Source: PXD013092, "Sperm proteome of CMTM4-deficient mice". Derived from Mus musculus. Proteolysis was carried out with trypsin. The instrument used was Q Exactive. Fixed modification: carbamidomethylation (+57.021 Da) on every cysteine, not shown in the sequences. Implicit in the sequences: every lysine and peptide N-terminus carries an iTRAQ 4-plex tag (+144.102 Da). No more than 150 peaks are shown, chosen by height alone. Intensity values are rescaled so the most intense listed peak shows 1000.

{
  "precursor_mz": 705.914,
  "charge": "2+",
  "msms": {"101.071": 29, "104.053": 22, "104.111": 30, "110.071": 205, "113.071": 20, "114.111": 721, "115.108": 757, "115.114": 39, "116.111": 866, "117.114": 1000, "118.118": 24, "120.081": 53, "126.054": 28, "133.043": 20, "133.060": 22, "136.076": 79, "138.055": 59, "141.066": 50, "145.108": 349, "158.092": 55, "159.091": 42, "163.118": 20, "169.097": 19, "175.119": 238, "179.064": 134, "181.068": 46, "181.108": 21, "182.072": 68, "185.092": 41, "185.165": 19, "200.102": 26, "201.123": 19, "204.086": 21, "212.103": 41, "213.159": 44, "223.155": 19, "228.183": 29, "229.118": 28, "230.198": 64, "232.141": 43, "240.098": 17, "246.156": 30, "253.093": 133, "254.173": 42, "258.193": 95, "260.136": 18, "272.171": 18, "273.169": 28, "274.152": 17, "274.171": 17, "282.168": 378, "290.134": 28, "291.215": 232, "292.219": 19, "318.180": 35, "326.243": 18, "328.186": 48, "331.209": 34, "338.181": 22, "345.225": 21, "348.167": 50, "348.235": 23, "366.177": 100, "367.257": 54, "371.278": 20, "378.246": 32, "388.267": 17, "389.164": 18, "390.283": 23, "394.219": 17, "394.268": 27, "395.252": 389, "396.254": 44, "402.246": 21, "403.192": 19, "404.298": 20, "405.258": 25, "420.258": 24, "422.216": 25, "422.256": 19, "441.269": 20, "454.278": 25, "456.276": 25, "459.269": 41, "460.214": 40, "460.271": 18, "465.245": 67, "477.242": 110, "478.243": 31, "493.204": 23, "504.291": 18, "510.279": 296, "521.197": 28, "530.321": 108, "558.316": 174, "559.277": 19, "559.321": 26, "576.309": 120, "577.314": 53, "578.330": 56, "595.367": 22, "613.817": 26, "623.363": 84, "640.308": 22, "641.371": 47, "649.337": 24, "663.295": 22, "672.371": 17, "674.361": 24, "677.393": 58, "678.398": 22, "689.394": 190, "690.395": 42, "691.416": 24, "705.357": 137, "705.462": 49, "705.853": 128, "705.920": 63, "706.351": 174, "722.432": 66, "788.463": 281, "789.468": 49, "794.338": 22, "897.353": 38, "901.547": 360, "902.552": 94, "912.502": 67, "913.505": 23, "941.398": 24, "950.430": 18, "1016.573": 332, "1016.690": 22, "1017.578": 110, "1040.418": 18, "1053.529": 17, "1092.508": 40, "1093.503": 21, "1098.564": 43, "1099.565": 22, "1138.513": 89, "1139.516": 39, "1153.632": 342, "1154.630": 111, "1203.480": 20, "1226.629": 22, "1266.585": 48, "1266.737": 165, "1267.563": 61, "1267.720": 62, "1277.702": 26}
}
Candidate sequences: {"IHDIVLVGGSTR": "50%", "IHDLVLVGGSTR": "50%"}
Leucine and isoleucine cannot be told apart here.
Observed mass: 1409.813 Da
Fragment annotation, assuming the first: imm H 110.071 | tag reporter 114.111 | tag reporter 115.108 | tag reporter 115.114 | tag reporter 116.111 | tag reporter 117.114 | tag reporter isotope 118.118 | intact tag 145.108 | y1-NH3 158.092 | y1 175.119 | internal IV-CO 185.165 | internal DI-CO 201.123 | internal IV 213.159 | internal DI 229.118 | a1 230.198 | internal HD 253.093 | b1 258.193 | internal IVL 326.243 | internal DIV 328.186 | internal HDI 366.177 | a2 367.257 | b2 395.252 | b2 isotope 396.254 | y4-NH3 403.192 | internal DIVL 441.269 | y5-NH3 460.214 | internal HDIV 465.245 | y5 477.242 | y5 isotope 478.243 | b3 510.279 | y6 576.309 | y6 isotope 577.314 | a4 595.367 | b4 623.363 | y7-NH3 672.371 | y7 689.394 | y7 isotope 690.395 | b5 722.432 | y8 788.463 | y8 isotope 789.468 | y9 901.547 | y9 isotope 902.552 | y10 1016.573 | y10 isotope 1017.578 | y11 1153.632 | y11 isotope 1154.630